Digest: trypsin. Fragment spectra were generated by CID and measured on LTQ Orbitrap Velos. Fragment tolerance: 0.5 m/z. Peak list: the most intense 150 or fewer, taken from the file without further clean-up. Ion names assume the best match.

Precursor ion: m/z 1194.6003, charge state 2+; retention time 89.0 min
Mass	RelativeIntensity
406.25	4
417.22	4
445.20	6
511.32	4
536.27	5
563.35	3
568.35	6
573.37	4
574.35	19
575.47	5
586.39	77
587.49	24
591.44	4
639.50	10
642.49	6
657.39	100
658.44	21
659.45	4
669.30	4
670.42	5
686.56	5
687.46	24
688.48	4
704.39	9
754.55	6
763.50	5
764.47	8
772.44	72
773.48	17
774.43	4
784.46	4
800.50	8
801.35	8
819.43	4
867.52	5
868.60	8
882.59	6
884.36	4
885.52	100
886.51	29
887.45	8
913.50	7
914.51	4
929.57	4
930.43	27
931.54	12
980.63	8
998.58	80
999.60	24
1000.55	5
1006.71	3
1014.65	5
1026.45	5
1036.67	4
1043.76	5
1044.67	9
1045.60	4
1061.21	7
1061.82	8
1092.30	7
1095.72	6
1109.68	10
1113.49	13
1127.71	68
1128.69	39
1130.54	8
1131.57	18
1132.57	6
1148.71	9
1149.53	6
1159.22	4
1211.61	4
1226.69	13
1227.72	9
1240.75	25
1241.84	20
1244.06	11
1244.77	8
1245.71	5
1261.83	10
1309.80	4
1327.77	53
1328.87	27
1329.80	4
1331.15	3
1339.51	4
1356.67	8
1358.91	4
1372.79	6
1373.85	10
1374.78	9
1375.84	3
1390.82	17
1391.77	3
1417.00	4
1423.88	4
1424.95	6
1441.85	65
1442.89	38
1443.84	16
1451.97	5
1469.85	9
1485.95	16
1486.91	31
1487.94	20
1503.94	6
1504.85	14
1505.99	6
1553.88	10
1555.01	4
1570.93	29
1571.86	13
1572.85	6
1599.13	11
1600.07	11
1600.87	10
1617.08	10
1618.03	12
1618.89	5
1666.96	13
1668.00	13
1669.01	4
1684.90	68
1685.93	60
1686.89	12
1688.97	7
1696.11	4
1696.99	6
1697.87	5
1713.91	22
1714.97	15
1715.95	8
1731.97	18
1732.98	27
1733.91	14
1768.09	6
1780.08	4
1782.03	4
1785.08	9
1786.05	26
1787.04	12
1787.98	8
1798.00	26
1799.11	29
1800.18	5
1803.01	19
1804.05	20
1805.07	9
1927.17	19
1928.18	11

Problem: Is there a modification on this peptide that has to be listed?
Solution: The answer is no.

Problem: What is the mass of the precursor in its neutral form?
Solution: 2387.186 Da, found by subtracting 1.00728 from the m/z and multiplying the difference by 2.

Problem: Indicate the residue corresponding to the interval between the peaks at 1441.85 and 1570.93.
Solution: Taking the difference yields 129.08, in agreement with glutamate (E), residue mass 129.04.

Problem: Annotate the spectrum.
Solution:
m/z 445.20: b4-NH3
m/z 563.35: a5
m/z 568.35: y6-H2O
m/z 573.37: b5-H2O
m/z 574.35: b5-NH3
m/z 575.47: b5-NH3 M+1
m/z 586.39: y6
m/z 587.49: y6 M+1
m/z 591.44: b5
m/z 639.50: y7-H2O
m/z 657.39: y7
m/z 658.44: y7 M+1
m/z 687.46: b6-NH3
m/z 688.48: b6-NH3 M+1
m/z 704.39: b6
m/z 772.44: y8
m/z 773.48: y8 M+1
m/z 800.50: b7-H2O
m/z 801.35: b7-NH3
m/z 867.52: y9-H2O
m/z 868.60: y9-NH3
m/z 885.52: y9
m/z 886.51: y9 M+1
m/z 929.57: b8-H2O
m/z 930.43: b8-NH3
m/z 931.54: b8-NH3 M+1
m/z 980.63: y10-H2O
m/z 998.58: y10
m/z 999.60: y10 M+1
m/z 1044.67: b9-NH3
m/z 1109.68: y11-H2O
m/z 1127.71: y11
m/z 1128.69: y11 M+1
m/z 1130.54: b10-H2O
m/z 1131.57: b10-NH3
m/z 1132.57: b10-NH3 M+1
m/z 1148.71: b10
m/z 1149.53: b10 M+1
m/z 1240.75: y12
m/z 1241.84: y12 M+1
m/z 1309.80: y13-H2O
m/z 1327.77: y13
m/z 1328.87: y13 M+1
m/z 1372.79: b12-H2O
m/z 1390.82: b12
m/z 1391.77: b12 M+1
m/z 1423.88: y14-H2O
m/z 1441.85: y14
m/z 1442.89: y14 M+1
m/z 1503.94: b13
m/z 1553.88: y15-NH3
m/z 1555.01: y15-NH3 M+1
m/z 1570.93: y15
m/z 1571.86: y15 M+1
m/z 1684.90: y16
m/z 1685.93: y16 M+1
m/z 1713.91: b15-H2O
m/z 1714.97: b15-H2O M+1
m/z 1731.97: b15
m/z 1798.00: y17
m/z 1799.11: y17 M+1
m/z 1803.01: b16
m/z 1804.05: b16 M+1
m/z 1927.17: y18
m/z 1928.18: y18 M+1

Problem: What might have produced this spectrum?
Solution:
1. QGIYEINENSLEILDAPSASPK (confident)

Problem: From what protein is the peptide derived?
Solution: DUF1410 domain-containing protein (mhp446, Q600K9, Mesomycoplasma hyopneumoniae), residues 909 to 930.

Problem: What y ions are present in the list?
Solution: y6, y7, y8, y9, y10, y11, y12, y13, y14, y15, y16, y17 and y18.